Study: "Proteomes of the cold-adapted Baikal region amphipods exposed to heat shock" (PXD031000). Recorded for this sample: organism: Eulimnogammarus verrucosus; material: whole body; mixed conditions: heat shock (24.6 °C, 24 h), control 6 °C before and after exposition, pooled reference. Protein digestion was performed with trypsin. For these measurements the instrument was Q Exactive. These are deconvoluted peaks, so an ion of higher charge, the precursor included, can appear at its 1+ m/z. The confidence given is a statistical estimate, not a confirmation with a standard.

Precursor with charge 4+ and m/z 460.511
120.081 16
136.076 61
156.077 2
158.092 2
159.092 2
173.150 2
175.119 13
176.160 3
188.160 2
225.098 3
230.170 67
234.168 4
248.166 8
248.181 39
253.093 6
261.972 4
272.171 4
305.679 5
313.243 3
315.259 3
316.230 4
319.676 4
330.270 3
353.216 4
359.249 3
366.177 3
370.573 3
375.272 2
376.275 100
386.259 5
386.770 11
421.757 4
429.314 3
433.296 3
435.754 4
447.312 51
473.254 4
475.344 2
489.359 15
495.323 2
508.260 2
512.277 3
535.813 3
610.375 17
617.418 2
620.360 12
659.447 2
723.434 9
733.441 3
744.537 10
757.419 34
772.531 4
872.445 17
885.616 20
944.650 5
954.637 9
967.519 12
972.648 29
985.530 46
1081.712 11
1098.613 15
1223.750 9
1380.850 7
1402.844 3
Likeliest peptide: IDHK[+229.1629]FDLMYAK[+229.1629] (uncertain); LDHK[+229.1629]FDLMYAK[+229.1629] (uncertain)
Measured neutral mass: 1838.015 Da
Explained peaks, assuming the first:
376.275,y1
230.170,cleaved tag
136.076,imm. Y
447.312,y2
985.530,b6
757.419,int. DHK[+229.1629]F
610.375,y3
120.081,imm. F
1098.613,b7
967.519,b6-H2O
620.360,int. K[+229.1629]FD
723.434,b4
253.093,int. DH
435.754,b5^2
353.216,b4-H2O^2
366.177,b3
225.098,int. DH-CO
733.441,int. K[+229.1629]FDL
359.249,y1-NH3
495.323,int. HK[+229.1629]